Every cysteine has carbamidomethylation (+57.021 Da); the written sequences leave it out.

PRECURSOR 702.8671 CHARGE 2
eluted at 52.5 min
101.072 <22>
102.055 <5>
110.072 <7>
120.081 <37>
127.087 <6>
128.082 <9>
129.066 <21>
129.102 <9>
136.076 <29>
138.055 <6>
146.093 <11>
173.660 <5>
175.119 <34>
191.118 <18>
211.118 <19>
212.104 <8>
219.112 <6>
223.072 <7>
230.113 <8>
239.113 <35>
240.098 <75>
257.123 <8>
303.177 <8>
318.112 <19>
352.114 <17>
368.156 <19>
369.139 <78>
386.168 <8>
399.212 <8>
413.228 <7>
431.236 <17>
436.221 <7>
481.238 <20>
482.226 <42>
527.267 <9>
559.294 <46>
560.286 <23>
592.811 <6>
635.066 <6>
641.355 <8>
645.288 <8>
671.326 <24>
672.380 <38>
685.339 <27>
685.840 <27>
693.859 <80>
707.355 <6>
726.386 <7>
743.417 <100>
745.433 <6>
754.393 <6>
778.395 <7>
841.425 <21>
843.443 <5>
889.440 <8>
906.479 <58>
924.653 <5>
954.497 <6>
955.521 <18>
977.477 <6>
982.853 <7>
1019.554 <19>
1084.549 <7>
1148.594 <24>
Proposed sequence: QQELYALQQQR
Match confidence: firm, 99%
Other candidates: none
Chemical formula: C60H97N19O20
Calculated monoisotopic mass: 1403.7157 Da
Backbone bonds with an ion: 9 of 10
Source protein: BAH and coiled-coil domain-containing protein 1 (BAHCC1, Q9P281)
Observed mass: 1403.720 Da
Fragment ions:
a1 101.072
immonium E 102.055
immonium Y 136.076
y1 175.119
b2-18 239.113
b2-17 240.098
b2 257.123
y2 303.177
b3-18 368.156
b3-17 369.139
b3 386.168
y3-18 413.228
y3 431.236
b4-18 481.238
b4-17 482.226
y4 559.294
b5-17 645.288
y5 672.380
precursor-18^2 693.859
y6-17 726.386
y6 743.417
y7-17 889.440
y7 906.479
y8 1019.554
b9-18 1084.549
y9 1148.594

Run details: The origin of the sample is Homo sapiens. The proteins underwent trypsin digestion. Fragmentation method: HCD.